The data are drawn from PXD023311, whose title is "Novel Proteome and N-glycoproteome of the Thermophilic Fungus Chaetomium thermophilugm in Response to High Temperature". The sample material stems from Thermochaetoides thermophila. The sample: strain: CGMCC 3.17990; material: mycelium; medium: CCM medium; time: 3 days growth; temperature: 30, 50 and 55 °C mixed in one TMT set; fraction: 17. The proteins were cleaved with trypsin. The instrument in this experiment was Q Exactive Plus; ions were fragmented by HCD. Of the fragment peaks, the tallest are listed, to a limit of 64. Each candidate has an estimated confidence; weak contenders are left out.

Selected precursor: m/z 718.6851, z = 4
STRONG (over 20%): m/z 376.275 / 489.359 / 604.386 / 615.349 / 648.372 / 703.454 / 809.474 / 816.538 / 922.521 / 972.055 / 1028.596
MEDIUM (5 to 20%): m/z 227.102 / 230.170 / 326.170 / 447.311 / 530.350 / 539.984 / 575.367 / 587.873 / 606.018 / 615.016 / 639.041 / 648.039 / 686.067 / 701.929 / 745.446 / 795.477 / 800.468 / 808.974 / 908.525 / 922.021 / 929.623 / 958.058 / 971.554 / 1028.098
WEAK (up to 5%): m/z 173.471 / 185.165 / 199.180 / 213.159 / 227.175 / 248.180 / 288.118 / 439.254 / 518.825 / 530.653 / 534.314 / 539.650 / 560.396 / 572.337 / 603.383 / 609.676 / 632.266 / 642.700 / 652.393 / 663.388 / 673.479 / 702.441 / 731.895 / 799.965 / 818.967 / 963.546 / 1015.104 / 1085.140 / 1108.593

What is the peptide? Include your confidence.
(tmt)-DK(tmt)K(tmt)DEVSQPEVLIVDLK(tmt) - 99%

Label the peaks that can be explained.
185.165 [internal VL-CO], 199.180 [internal LI-CO], 213.159 [internal VL], 227.102 [internal PE], 227.175 [internal LI], 230.170 [intact tag], 326.170 [internal PEV], 376.275 [y(1)], 439.254 [internal PEVL], 489.359 [y(2)], 539.984 [b(8)+++], 572.337 [b(9)+++], 587.873 [b(4)++], 604.386 [y(3)], 615.349 [b(10)+++], 648.372 [b(11)+++], 652.393 [b(5)++], 686.067 [b(12)+++], 701.929 [b(6)++], 703.454 [y(4)], 745.446 [b(7)++], 800.468 [b(8)-H2O++], 809.474 [b(8)++], 816.538 [y(5)], 922.521 [b(10)++], 929.623 [y(6)], 963.546 [b(11)-NH3++], 972.055 [b(11)++], 1028.596 [b(12)++], 1085.140 [b(13)++]

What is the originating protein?
Clathrin heavy chain (CTHT_0072960, G0SHQ1, Chaetomium thermophilum), residues 42 to 58.